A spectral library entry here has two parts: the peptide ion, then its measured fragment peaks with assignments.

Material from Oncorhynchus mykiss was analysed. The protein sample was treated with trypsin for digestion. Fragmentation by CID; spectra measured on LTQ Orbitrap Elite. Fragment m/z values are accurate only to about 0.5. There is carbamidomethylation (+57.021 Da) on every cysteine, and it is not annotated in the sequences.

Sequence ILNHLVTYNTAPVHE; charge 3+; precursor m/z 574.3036
[318.31,79]
[370.51,109]
[375.30,452]
[442.93,86]
[445.42,68]
[456.91,271]
[463.86,236]
[465.86,73] y8^2
[468.95,141]
[478.14,180] b8^2 or b4
[480.44,999]
[481.46,485]
[482.44,148]
[503.96,92]
[506.18,78]
[507.21,123]
[508.01,170]
[515.81,406]
[519.52,85]
[520.79,99]
[525.86,125]
[529.92,897]
[531.01,130]
[534.92,128] b9^2
[538.92,73]
[543.85,135]
[547.79,76]
[552.33,503] y5
[553.15,258]
[554.22,117]
[556.17,95]
[556.84,101]
[559.42,82]
[560.08,84]
[562.73,977]
[565.63,393] y10^2
[585.33,71] b10^2
[586.03,76]
[607.14,100]
[611.89,221]
[620.78,83] b11^2
[621.50,113]
[641.73,90]
[653.82,151]
[661.43,109]
[684.83,140]
[690.48,272] b6
[710.22,168]
[719.79,157]
[729.47,77]
[745.80,132]
[749.45,280]
[750.41,147]
[754.38,123]
[755.23,467]
[760.46,130]
[761.88,73]
[767.62,95] y7
[778.88,203]
[791.61,326] b7
[888.71,74]
[954.60,238] b8
[959.67,91]
[1068.74,260] b9
Probability correct: 0.99

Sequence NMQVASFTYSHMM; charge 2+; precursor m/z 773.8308
[269.14,27]
[281.23,61] y2
[340.20,33]
[356.17,72] b3-18
[357.19,61]
[374.27,185] b3
[418.24,134] y3
[456.16,43] b4-17
[473.29,347] b4
[505.32,220] y4
[527.31,148] b5-17
[544.19,171] b5
[613.32,32] b6-18
[614.36,90] b6-17
[616.39,28]
[620.30,184]
[624.97,204]
[631.39,88] b6
[633.81,532] b11^2
[642.40,127] y11-18^2
[651.48,101] y11^2
[661.45,60]
[668.38,413] y5
[689.37,28]
[690.82,79]
[699.25,87] b12^2
[716.81,58] y12^2
[721.83,46]
[726.85,42]
[742.78,28]
[743.51,29]
[751.31,57] y6-18
[755.86,125]
[756.57,79]
[760.45,116] b7-18
[761.46,52]
[764.81,294] parent-18^2
[861.43,103] b8-18
[862.54,130] b8-17
[879.44,204] b8
[898.42,44] y7-18
[901.44,30]
[916.38,333] y7
[985.58,47]
[1003.45,767] y8
[1006.46,36]
[1007.40,35]
[1024.43,87] b9-18
[1025.49,53]
[1042.56,103] b9
[1056.44,97] y9-18
[1074.41,999] y9
[1086.67,51]
[1087.80,30]
[1111.42,82] b10-18
[1112.67,50] b10-17
[1129.42,138] b10
[1155.54,47] y10-18
[1173.53,565] y10
[1248.55,32] b11-18
[1249.68,29]
[1266.43,294] b11
[1284.51,28] y11-17
[1301.55,304] y11
Probability correct: 0.99

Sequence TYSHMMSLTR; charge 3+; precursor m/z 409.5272
[225.12,19]
[237.15,201] a2
[238.27,12]
[265.08,78] b2
[276.15,18]
[338.32,31]
[358.22,10]
[362.42,11]
[367.06,21]
[369.94,18]
[376.21,20]
[389.28,19]
[397.79,54]
[403.67,94] parent-18^3
[438.21,12]
[464.50,12]
[471.31,12]
[472.78,43] y8-18^2
[473.44,10]
[476.36,78]
[477.34,13]
[481.96,999] y8^2
[483.35,11]
[554.30,13]
[563.32,79] y9^2
[564.02,36]
[583.41,17]
[607.34,26] y5
[738.53,35] y6
Probability correct: 0.99

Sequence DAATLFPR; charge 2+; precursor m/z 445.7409
[130.18,18]
[159.10,26] a2
[175.14,16]
[183.02,137]
[184.16,28]
[186.98,95] b2
[211.07,139]
[212.23,21]
[246.20,26]
[258.12,91] b3
[272.20,87] y2
[282.03,88]
[313.95,24]
[326.84,15]
[328.43,18]
[340.06,14]
[341.09,62] b4-18
[346.25,15]
[352.75,19]
[358.40,30]
[359.34,146] b4
[381.90,15]
[391.81,16]
[393.69,17]
[396.98,43]
[401.14,21]
[409.43,40]
[411.43,30]
[419.27,406] y3
[427.27,64]
[428.45,63]
[429.17,391]
[430.36,16]
[433.38,17]
[434.02,26]
[436.79,866] parent-18^2
[437.55,24]
[454.12,111]
[463.42,17]
[464.40,19]
[472.37,215] b5
[482.53,15]
[522.47,28]
[523.91,15]
[532.42,254] y4
[568.73,16]
[576.75,14]
[582.59,32]
[588.07,15]
[601.49,38] b6-18
[609.50,162]
[610.57,50]
[619.38,86] b6
[627.36,18]
[633.47,287] y5
[645.07,26]
[680.44,999]
[681.54,134]
[704.59,167] y6
[716.24,28] b7
[726.28,25]
[744.40,15]
[793.60,156]
[794.59,51]
Probability correct: 0.85
Other possibilities: DAATIFPR (prob. 0.10)